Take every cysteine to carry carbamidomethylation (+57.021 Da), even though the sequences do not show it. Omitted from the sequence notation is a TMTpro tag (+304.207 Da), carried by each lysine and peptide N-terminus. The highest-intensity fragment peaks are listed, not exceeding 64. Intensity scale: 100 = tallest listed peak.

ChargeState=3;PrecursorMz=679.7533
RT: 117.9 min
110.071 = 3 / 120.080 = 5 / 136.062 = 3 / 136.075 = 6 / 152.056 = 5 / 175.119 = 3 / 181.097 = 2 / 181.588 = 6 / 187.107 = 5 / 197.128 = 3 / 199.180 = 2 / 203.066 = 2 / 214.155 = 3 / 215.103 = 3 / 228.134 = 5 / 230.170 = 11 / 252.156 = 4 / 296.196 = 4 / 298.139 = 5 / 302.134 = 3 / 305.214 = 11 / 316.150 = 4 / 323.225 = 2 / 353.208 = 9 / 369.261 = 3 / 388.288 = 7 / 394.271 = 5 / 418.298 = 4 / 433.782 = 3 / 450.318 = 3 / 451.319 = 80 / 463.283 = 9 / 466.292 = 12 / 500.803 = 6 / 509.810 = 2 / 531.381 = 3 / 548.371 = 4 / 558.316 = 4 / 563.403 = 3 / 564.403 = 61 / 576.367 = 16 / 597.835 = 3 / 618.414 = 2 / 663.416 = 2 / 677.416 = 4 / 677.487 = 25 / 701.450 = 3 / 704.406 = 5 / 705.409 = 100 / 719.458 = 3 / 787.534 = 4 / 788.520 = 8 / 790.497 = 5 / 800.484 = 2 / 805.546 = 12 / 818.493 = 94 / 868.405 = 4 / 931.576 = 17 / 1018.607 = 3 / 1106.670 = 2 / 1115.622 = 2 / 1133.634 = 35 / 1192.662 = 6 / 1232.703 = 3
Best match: GTIEILSDVQLIK
Estimated confidence: near certain
Runners-up: none
Mods: only the fixed ones
Chemical formula: C80[13C]14H163N17[15N]4O27
Calculated monoisotopic mass: 2036.2378 Da
Precursor error: +0.1 ppm
Cleavages seen: 11 of 12
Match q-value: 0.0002
Taxon: Mus musculus
Precursor neutral mass: 2036.238 Da
Residues whose order the peaks leave open: G1-T2
Peak annotations: 705.409 b4, 818.493 b5, 451.319 y1, 564.403 y2, 1133.634 b8, 677.487 y3, 931.576 b6, 576.367 b3, 805.546 y4, 305.214 cleaved tag, 463.283 b2, 788.520 y4-17, 298.139 int(LSD-18), 187.107 int(DV-28), 228.134 int(VQ), 790.497 a5, 548.371 a3, 316.150 int(LSD), 677.416 a4, 787.534 y4-18, 1018.607 b7, 302.134 int(SDV), 1232.703 b9, 215.103 int(DV), 800.484 b5-18, 203.066 int(SD), 1115.622 b8-18, 1106.670 y7

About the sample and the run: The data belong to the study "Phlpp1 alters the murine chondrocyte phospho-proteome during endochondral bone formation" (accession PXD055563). In terms of species, the sample is from Mus musculus. Conditions of this sample: material: chondrocytes; extract: phosphopeptide enriched (Fe-NTA); fraction: 11. The proteins had been digested by trypsin. What were the spectra measured on? Orbitrap Fusion Lumos.